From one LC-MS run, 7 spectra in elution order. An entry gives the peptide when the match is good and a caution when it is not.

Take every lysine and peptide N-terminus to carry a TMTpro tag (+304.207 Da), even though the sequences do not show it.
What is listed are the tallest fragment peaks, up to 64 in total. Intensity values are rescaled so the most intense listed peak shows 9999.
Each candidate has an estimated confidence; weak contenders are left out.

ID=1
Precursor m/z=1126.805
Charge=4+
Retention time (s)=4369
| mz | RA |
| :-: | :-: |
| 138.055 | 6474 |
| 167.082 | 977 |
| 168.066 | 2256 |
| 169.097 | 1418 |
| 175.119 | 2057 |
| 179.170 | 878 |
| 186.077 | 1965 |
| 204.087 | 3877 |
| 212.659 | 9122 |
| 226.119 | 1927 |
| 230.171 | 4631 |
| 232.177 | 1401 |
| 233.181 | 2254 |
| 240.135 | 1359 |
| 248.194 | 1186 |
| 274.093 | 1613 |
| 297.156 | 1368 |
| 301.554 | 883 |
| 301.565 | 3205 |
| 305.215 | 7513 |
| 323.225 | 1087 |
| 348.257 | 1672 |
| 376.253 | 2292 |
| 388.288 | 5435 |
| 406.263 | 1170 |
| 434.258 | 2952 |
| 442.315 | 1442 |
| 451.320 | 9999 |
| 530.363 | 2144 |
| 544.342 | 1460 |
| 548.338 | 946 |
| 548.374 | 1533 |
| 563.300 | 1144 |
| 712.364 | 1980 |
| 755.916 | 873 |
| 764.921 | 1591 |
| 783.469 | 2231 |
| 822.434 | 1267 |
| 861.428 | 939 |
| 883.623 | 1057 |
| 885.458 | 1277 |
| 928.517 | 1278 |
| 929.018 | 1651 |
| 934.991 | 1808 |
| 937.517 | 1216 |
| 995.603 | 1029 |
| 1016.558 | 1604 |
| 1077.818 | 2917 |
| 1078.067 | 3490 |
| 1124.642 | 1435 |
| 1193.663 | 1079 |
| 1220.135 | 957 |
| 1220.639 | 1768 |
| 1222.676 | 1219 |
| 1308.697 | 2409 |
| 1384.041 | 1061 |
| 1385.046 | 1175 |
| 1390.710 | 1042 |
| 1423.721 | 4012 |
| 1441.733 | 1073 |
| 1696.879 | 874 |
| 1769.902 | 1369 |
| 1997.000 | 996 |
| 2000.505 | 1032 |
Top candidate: EEKES[+79.9663]DDKPEIEDVGS[+79.9663]DEEEEEKK via the M+1 peak
P(correct): 0.99
Modifications: phosphorylation on S5 and phosphorylation on S16; Formula: C154[13C]35H307N33[15N]10O76P2; Bond coverage: 8 of 23; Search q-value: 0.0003; Neutral mass: 4503.191 Da (M+1 peak)
Peak assignments: [(305.22, "cleaved tag"), (406.26, "a1"), (434.26, "b1"), (442.32, "y2^2"), (451.32, "y1"), (563.30, "b2"), (712.36, "b7-98^2"), (755.92, "y7-18^2"), (764.92, "y7^2"), (822.43, "y8^2"), (883.62, "y2"), (885.46, "y10-98^2"), (928.52, "b8-98^2"), (929.02, "b8-98^2 13C"), (934.99, "y11-98^2"), (995.60, "b3"), (1124.64, "b4"), (1193.66, "b5-98"), (1220.14, "b13-98^2"), (1220.64, "b13-98^2 13C"), (1308.70, "b6-98"), (1423.72, "b7-98"), (1769.90, "y10-98")]

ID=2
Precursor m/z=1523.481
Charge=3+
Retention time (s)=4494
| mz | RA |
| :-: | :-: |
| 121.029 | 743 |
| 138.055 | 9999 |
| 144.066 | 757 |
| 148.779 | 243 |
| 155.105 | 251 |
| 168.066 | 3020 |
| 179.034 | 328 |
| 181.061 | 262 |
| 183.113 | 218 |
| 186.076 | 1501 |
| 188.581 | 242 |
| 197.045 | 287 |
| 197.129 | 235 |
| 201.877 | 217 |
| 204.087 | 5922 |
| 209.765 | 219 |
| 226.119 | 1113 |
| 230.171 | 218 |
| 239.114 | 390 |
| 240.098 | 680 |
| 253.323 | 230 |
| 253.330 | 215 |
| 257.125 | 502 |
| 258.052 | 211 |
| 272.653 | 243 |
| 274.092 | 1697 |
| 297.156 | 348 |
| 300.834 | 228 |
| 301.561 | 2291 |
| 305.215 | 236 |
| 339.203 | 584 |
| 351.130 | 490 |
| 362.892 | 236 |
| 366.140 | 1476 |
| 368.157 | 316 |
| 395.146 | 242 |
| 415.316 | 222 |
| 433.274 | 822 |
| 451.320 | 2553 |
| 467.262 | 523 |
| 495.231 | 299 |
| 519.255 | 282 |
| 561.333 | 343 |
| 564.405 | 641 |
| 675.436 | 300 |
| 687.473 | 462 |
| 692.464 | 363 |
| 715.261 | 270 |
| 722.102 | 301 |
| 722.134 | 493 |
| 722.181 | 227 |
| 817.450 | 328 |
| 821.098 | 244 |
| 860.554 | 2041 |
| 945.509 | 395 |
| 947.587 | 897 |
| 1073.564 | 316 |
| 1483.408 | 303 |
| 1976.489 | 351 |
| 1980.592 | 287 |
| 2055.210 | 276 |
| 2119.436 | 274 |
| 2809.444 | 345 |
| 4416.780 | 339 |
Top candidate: QQQQQQQQQQQQQQTSQVQVPQLQSQAQSPAQIK via the M+1 peak
P(correct): 0.70
Neutral mass: 4567.421 Da (M+1 peak)
Peak assignments: [(305.22, "cleaved tag"), (433.27, "b1"), (451.32, "y1"), (561.33, "b2"), (564.41, "y2"), (675.44, "y3-17"), (692.46, "y3"), (817.45, "b4"), (860.55, "y5"), (945.51, "b5"), (947.59, "y6"), (1073.56, "b6")]

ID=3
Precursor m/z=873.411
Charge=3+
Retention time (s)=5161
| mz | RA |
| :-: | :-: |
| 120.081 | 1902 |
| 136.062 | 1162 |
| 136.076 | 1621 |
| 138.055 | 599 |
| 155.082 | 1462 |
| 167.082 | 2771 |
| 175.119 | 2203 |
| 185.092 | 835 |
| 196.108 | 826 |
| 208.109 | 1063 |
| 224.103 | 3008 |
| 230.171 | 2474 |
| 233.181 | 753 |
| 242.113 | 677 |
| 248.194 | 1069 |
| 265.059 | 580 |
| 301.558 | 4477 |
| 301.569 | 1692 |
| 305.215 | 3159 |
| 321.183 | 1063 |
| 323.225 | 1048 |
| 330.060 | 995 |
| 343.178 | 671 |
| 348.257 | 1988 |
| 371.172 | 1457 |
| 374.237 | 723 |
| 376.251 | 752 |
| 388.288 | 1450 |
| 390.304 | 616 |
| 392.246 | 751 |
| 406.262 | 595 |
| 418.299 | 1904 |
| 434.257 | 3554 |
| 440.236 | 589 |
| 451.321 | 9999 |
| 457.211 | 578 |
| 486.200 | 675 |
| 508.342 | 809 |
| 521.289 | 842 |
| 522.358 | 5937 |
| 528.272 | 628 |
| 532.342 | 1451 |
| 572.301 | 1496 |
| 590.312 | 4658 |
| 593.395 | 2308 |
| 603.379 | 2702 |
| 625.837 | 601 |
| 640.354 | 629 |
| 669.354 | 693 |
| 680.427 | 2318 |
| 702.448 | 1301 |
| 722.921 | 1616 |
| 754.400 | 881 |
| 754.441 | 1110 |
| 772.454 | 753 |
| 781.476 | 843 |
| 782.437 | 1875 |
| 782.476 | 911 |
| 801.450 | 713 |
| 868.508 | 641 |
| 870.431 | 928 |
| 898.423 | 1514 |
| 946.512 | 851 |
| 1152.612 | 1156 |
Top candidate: LGGAVEDS[+79.9663]SS[+79.9663]PPSTLNLSGAHR via the M+2 peak
P(correct): 0.40
Alternatives: LGGAVEDSS[+79.9663]S[+79.9663]PPSTLNLSGAHR via the M+2 peak, probability 0.25; LGGAVEDS[+79.9663]S[+79.9663]SPPSTLNLSGAHR via the M+2 peak, probability 0.20
Neutral mass: 2617.211 Da (M+2 peak)
Peak assignments (best match): [(175.12, "y1"), (305.22, "cleaved tag"), (390.30, "a1"), (418.30, "b1"), (440.24, "y4"), (532.34, "b3"), (603.38, "b4"), (640.35, "y6"), (702.45, "b5"), (754.40, "y7"), (946.51, "b7"), (1152.61, "y11")]

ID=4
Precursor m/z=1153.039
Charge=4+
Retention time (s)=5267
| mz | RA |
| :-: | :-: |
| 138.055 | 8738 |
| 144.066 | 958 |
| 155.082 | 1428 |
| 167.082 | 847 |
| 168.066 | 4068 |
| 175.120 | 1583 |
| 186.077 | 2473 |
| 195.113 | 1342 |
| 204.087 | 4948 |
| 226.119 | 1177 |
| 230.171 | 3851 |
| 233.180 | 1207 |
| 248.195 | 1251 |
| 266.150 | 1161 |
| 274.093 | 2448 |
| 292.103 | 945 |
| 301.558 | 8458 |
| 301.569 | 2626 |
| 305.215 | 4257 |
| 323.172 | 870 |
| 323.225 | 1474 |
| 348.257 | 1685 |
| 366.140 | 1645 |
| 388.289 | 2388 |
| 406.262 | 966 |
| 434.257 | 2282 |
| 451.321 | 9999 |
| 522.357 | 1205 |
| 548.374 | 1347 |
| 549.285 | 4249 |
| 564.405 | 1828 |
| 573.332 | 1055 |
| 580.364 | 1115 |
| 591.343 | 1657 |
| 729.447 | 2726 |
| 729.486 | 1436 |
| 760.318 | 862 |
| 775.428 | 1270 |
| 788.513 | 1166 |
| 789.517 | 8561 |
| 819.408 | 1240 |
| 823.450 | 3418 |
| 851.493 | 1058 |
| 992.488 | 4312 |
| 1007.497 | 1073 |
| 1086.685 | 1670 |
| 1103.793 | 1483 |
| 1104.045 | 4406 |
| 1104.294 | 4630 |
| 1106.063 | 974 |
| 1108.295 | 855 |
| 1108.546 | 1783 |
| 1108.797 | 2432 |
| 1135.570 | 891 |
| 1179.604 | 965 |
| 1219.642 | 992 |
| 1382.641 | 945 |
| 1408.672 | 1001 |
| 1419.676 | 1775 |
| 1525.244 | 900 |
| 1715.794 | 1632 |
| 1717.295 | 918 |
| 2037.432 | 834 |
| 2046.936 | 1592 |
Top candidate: EDTQVDSEARPMKDETFGEYRS[+79.9663]LES[+79.9663]DNEEK via the M+2 peak
P(correct): 0.35
Alternatives: EDTQVDSEARPMKDET[+79.9663]FGEYRSLES[+79.9663]DNEEK via the M+2 peak, probability 0.20; EDTQVDSEARPMKDETFGEY[+79.9663]RSLES[+79.9663]DNEEK via the M+2 peak, probability 0.20
Neutral mass: 4608.127 Da (M+2 peak)
Peak assignments (best match): [(305.22, "cleaved tag"), (406.26, "a1"), (434.26, "b1"), (451.32, "y1"), (549.29, "b2"), (580.36, "y2"), (823.45, "y4"), (992.49, "b6"), (1007.50, "y6-98"), (1106.06, "b14^2")]

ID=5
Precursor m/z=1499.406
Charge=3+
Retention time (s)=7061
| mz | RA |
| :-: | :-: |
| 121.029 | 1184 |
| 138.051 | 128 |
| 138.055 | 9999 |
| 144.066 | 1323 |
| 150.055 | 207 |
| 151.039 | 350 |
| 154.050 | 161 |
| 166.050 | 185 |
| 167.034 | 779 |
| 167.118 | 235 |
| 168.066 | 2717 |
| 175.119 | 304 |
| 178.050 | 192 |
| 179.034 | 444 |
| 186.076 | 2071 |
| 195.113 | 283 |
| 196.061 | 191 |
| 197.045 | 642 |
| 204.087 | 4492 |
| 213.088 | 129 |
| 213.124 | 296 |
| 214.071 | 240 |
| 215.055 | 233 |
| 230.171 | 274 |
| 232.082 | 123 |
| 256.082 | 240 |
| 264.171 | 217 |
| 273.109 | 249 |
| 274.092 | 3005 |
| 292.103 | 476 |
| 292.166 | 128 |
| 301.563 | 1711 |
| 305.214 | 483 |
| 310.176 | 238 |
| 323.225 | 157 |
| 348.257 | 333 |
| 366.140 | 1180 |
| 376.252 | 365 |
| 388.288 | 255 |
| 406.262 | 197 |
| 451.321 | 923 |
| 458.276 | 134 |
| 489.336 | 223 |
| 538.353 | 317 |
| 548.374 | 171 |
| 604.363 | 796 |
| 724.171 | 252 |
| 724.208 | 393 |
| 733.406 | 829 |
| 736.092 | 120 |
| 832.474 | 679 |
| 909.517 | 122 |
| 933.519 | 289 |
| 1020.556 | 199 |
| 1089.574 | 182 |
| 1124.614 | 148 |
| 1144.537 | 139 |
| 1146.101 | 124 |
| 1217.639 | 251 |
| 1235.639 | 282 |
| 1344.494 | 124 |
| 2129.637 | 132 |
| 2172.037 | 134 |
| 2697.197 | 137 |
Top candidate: ALDEVTSSQPPPPPPPPPPTQEAQETT[+79.9663]PSLDEELSK via the M+1 peak
P(correct): 0.40
Alternatives: ALDEVTSSQPPPPPPPPPPTQEAQETTPS[+79.9663]LDEELSK via the M+1 peak, probability 0.20; ALDEVTSSQPPPPPPPPPPTQEAQET[+79.9663]TPSLDEELSK via the M+1 peak, probability 0.15; ALDEVTSSQPPPPPPPPPPT[+79.9663]QEAQ[+0.9840]ETTPSLDEELSK, probability 0.05
Neutral mass: 4495.196 Da (M+1 peak)
Peak assignments (best match): [(305.21, "cleaved tag"), (348.26, "a1"), (376.25, "b1"), (451.32, "y1"), (489.34, "b2"), (538.35, "y2"), (604.36, "b3"), (733.41, "b4"), (832.47, "b5"), (909.52, "y5"), (933.52, "b6"), (1020.56, "b7"), (1089.57, "b8-18"), (1217.64, "b9-18"), (1235.64, "b9")]

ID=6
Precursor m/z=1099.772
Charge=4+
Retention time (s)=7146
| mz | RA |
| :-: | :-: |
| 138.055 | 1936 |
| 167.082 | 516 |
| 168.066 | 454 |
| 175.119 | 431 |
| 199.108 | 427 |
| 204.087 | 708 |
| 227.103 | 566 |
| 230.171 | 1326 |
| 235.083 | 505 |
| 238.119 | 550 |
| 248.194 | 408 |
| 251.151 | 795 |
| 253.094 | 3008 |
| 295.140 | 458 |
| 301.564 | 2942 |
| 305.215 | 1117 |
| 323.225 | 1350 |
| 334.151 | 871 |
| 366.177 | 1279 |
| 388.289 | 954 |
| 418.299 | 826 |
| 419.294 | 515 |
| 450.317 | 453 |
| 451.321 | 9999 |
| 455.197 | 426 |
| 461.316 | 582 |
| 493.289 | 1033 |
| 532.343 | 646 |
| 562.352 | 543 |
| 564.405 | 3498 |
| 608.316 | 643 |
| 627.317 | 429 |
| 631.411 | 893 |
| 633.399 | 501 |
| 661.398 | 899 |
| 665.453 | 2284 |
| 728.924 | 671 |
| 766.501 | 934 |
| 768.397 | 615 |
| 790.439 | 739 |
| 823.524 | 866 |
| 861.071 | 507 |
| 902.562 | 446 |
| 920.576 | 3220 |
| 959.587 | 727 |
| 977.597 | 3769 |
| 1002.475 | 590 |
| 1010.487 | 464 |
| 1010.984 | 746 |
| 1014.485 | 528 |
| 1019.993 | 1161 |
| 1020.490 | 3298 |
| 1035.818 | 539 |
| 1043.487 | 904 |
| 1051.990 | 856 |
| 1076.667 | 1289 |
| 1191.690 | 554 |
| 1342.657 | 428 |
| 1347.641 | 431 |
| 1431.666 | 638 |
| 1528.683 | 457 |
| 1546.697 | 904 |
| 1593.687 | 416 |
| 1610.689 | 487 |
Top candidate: RAEETGM[+15.9949]SSEDDGLPRS[+79.9663]PPEMS[+79.9663]LLHDVGPGTTIK via the M+2 peak
P(correct): 0.30
Alternatives: RAEETGMSSEDDGLPRS[+79.9663]PPEM[+15.9949]S[+79.9663]LLHDVGPGTTIK via the M+2 peak, probability 0.15; RAEETGMSS[+79.9663]EDDGLPRS[+79.9663]PPEM[+15.9949]SLLHDVGPGTTIK via the M+2 peak, probability 0.10; RAEETGMS[+79.9663]SEDDGLPRS[+79.9663]PPEM[+15.9949]SLLHDVGPGTTIK via the M+2 peak, probability 0.10
Neutral mass: 4395.059 Da (M+2 peak)
Peak assignments (best match): [(199.11, "internal PE-28"), (227.10, "internal PE"), (251.15, "internal LH"), (253.09, "internal HD"), (305.22, "cleaved tag"), (366.18, "internal LHD"), (451.32, "y1"), (455.20, "internal PPEM"), (461.32, "b1"), (564.41, "y2"), (633.40, "a3"), (661.40, "b3"), (665.45, "y3"), (766.50, "y4"), (790.44, "b4"), (823.52, "y5"), (902.56, "y6-18"), (920.58, "y6"), (959.59, "y7-18"), (977.60, "y7"), (1076.67, "y8"), (1191.69, "y9"), (1593.69, "b25-17^2"), (1610.69, "b12-18")]

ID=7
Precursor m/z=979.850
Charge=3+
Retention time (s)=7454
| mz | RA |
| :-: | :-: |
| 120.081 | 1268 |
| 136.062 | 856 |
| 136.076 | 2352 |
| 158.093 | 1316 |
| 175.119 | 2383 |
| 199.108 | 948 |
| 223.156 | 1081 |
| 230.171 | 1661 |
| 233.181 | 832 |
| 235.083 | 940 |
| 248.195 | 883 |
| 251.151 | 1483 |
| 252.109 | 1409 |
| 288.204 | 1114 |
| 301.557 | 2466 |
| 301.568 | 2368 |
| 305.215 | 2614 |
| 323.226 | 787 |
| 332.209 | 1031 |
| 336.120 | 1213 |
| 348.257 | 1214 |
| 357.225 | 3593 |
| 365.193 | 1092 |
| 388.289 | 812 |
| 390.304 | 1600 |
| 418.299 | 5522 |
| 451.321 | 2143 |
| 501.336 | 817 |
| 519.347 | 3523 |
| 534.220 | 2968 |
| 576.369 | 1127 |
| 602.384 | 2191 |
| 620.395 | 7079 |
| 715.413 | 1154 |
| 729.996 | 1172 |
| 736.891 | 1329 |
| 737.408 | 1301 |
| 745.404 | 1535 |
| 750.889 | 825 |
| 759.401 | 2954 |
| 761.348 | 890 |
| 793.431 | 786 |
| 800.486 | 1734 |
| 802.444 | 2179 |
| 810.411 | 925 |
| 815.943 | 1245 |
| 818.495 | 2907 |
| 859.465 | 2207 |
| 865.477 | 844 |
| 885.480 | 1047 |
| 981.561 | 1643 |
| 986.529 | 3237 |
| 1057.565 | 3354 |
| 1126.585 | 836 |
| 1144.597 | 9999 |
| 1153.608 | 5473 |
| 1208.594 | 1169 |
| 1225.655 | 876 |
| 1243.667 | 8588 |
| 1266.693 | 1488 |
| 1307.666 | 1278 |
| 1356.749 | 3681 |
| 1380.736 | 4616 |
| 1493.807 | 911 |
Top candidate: LTTPTYGDLNHLVSATM[+15.9949]SGVTTS[-18.0106]LR
P(correct): 0.75
Neutral mass: 2936.528 Da
Peak assignments: [(136.08, "immonium Y"), (158.09, "y1-17"), (175.12, "y1"), (199.11, "internal TP"), (223.16, "internal HL-28"), (251.15, "internal HL"), (252.11, "internal NH"), (288.20, "y2"), (305.22, "cleaved tag"), (336.12, "internal YGD"), (357.23, "y3"), (365.19, "internal LNH"), (390.30, "a1"), (418.30, "b1"), (501.34, "b2-18"), (519.35, "b2"), (534.22, "internal PTYGD"), (602.38, "b3-18"), (620.40, "b3"), (715.41, "y7"), (750.89, "b11-17^2"), (759.40, "b11^2"), (800.49, "b5-18"), (802.44, "y8"), (815.94, "b12^2"), (818.50, "b5"), (865.48, "b13^2"), (885.48, "y9-64"), (981.56, "b6"), (986.53, "b16-17^2"), (1057.57, "y11-64"), (1144.60, "y12-64"), (1153.61, "b8"), (1208.59, "y12"), (1243.67, "y13-64"), (1266.69, "b9"), (1307.67, "y13"), (1356.75, "y14-64"), (1380.74, "b10"), (1493.81, "y15-64")]

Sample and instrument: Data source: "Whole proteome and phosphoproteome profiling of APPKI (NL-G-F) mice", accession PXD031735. Sampled organism(s): Mus musculus. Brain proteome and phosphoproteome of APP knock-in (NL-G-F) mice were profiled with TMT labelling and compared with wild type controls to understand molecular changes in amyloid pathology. Brains lysed, digested, labeled with 16 TMT tags and pooled; basic pH RP fractionation, 95% phosphopeptide enrichment and 5% whole proteome; nano-LC 2.5 h (proteome) or 4 h (phospho) gradient on Q Exactive HF. Experimental condition: material: brain. Proteolytic enzyme: trypsin. Instrument: Q Exactive HF, HCD.